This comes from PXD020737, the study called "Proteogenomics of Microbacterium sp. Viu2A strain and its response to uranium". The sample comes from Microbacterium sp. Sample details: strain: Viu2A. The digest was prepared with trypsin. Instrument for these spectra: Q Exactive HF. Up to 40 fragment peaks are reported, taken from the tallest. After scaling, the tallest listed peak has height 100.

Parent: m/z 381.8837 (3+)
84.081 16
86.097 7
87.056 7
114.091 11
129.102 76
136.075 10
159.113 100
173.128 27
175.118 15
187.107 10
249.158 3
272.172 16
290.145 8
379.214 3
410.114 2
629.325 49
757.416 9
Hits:
  SVSIKPLEDR	0.99
Molecular formula: C49H86N14O17
Calculated monoisotopic mass: 1142.6295 Da
Share of listed intensity explained: 60%
Fragment ions: 159.113 is a2, 629.325 is y5, 84.081 is imm(K-NH3), 175.118 is y1, 187.107 is b2, 757.416 is y6, 290.145 is y2, 86.097 is imm(L/I), 249.158 is b5-H2O 2+, 379.214 is y6 2+